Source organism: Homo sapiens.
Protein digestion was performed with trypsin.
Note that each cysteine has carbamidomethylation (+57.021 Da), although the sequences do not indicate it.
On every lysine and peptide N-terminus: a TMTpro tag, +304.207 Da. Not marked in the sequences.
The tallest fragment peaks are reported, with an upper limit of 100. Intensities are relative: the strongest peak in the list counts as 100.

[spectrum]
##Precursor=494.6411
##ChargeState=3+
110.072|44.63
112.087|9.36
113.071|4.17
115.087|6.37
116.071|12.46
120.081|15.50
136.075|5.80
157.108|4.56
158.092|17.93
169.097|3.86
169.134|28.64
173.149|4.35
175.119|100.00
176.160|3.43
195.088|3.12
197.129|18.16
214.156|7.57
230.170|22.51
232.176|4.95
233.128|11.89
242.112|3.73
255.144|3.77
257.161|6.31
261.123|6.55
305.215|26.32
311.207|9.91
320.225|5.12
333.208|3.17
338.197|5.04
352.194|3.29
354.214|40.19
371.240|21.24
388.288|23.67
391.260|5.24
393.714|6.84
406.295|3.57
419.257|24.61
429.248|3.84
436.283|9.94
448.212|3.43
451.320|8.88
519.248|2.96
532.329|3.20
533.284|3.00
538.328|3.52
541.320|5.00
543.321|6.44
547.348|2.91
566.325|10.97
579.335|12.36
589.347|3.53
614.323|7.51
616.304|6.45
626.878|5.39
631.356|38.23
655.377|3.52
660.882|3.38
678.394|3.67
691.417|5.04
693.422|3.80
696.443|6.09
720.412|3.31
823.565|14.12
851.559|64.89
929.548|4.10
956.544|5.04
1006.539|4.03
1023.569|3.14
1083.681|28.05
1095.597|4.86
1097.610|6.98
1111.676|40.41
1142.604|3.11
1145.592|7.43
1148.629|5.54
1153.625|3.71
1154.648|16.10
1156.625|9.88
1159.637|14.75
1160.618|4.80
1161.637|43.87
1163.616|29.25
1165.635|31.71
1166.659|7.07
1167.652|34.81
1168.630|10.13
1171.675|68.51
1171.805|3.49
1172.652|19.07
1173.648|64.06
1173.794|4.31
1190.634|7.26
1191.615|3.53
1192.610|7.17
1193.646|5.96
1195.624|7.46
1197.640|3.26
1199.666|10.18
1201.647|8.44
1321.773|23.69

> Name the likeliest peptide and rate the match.
1. NKPYPVR | 95%

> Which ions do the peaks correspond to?
175.119 (y1), 851.559 (b2), 1111.676 (b4), 354.214 (y3-NH3), 631.356 (y5), 1083.681 (a4), 305.215 (whole tag), 419.257 (b1), 371.240 (y3), 158.092 (y1-NH3), 823.565 (a2), 112.087 (immonium R-NH3), 614.323 (y5-NH3), 257.161 (y2-NH3), 136.075 (immonium Y), 391.260 (a1), 157.108 (y1-H2O), 693.422 (int. KPY), 532.329 (y6^2+)

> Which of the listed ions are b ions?
b1, b2 and b4.

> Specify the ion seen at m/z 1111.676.
Ion: b4. m/z: 1111.676. Corresponds to the first 4 residues (NKPY), charge 1+.